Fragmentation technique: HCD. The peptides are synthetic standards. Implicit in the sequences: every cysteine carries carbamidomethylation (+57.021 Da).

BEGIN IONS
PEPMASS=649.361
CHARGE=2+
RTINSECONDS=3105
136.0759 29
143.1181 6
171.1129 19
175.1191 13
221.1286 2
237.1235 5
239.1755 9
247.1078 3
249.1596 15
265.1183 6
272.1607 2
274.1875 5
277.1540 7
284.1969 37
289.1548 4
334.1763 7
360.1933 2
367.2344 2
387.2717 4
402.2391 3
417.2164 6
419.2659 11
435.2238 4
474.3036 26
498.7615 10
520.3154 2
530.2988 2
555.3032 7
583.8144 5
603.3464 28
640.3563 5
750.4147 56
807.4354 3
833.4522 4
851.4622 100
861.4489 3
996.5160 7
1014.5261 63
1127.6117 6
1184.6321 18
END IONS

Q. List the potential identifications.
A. LGLYTFESLVR
Posterior probability: 99%
Other contenders: none in contention

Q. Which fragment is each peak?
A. 175.12 (y(1)+); 274.19 (y(2)+); 387.27 (y(3)+); 474.30 (y(4)+); 603.35 (y(5)+); 750.41 (y(6)+); 851.46 (y(7)+); 1014.53 (y(8)+); 1127.61 (y(9)+); 1184.63 (y(10)+); 171.11 (b(2)+); 284.20 (b(3)+); 833.45 (y(7)-H2O+); 996.52 (y(8)-H2O+); 498.76 (y(8)-H2O++); 555.30 (y(9)-H2O++); 583.81 (y(10)-H2O++); 530.30 (b(5)-H2O+); 143.12 (a(2)+); 640.36 (prec-H2O++); 237.12 (int. YT-CO); 247.11 (int. YT-H2O); 249.16 (int. LY-CO); 265.12 (int. YT); 277.15 (int. LY); 334.18 (int. GLY); 435.22 (int. GLYT); 136.08 (immonium Y)

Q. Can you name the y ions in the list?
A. y1, y2, y3, y4, y5, y6, y7, y8, y9 and y10.

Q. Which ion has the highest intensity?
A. The signal at m/z 851.4622 is annotated y(7)+: the last 7 residues (TFESLVR), charge 1+.